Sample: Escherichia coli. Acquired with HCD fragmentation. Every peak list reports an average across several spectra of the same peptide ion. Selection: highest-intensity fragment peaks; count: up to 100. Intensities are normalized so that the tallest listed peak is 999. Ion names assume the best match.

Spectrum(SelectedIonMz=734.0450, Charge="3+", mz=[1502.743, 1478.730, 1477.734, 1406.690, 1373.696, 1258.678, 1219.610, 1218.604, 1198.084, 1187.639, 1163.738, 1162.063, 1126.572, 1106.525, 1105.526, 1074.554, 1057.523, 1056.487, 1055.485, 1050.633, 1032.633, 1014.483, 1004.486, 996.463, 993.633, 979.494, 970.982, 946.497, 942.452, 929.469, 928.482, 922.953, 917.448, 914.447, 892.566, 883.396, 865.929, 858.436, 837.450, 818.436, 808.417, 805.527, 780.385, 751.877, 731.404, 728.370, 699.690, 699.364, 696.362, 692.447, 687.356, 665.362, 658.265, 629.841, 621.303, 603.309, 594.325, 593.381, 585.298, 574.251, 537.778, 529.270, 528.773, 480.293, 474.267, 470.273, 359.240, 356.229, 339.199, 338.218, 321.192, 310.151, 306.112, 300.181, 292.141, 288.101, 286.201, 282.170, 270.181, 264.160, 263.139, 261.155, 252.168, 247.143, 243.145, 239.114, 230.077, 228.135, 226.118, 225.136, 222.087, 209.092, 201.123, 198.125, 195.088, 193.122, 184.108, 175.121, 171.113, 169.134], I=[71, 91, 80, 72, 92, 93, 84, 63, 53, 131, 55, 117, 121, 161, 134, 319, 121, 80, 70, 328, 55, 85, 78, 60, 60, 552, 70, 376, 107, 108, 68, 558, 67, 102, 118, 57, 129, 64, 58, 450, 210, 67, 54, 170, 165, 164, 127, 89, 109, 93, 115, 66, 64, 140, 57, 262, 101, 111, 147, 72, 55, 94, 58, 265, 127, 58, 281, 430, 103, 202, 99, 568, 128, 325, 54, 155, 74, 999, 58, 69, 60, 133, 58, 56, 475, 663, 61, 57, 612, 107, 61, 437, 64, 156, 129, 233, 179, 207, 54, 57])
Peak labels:
  175.121 y1 +R
  359.240 y3 +LA
  474.267 y4 +D
  818.436 y7 +AKE[+15.9949]
  946.497 y8 +Q
  1074.554 y9 +Q
  537.778 y9^2
  1187.639 y10 +L
  594.325 y10^2
  1258.678 y11 +A
  629.841 y11^2
  1373.696 y12 +D
  687.356 y12^2
  1502.743 y13 +E
  751.877 y13^2
  808.417 y14^2 +L
  865.929 y15^2 +D
  922.953 y16^2 +N
  979.494 y17^2 +L
  243.145 b2 +NK
  356.229 b3 +L
  470.273 b4 +N
  585.298 b5 +D
  942.452 b8 +LED
  1126.572 b10 +AL
  928.482 y8-H2O
  929.469 y8-NH3
  1057.523 y9-NH3
  528.773 y9-H2O^2
  529.270 y9-NH3^2
  914.447 y16-NH3^2
  970.982 y17-NH3^2
  225.136 b2-H2O
  226.118 b2-NH3
  338.218 b3-H2O
  339.199 b3-NH3
  996.463 b9-NH3
  728.370 prec-NH3^3
  228.135 internal LN
  230.077 internal ND
Hits: {"NKLNDLEDALQQAKE[+15.9949]DLAR": "99%"}
Formula: C91H154N28O35
Intensity explained: 47%
Bond coverage: 14 of 18